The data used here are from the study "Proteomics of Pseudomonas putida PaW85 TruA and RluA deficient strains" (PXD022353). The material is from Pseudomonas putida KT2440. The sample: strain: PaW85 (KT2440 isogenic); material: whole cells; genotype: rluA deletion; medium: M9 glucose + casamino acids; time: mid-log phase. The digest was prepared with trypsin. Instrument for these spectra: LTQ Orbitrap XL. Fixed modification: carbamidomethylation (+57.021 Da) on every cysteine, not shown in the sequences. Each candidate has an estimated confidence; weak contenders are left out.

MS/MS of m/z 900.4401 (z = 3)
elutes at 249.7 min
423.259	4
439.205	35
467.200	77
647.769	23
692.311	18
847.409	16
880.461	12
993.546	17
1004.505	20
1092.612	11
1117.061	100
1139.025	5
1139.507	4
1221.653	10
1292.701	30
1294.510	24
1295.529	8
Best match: ANSGHPGAPMGMADIAEVLWRDYLK (fairly confident)
Elemental formula: C119H183N33O35S2; Calculated monoisotopic mass: 2698.2996 Da; Source protein: Transketolase (tktA, Q88D62); Protein positions: 22-46; Observed mass: 2698.298 Da; Stretches of unproven order: A1-H5, P6-A8, P9-D14, W20-D22, Y23-K25
Ion assignments: 423.259 is y3, 439.205 is a5, 467.200 is b5, 647.769 is b14²⁺, 692.311 is b8, 880.461 is y6, 993.546 is y7, 1004.505 is y17²⁺, 1092.612 is y8, 1117.061 is y20²⁺, 1139.025 is b22²⁺, 1221.653 is y9, 1292.701 is y10, 1294.510 is b14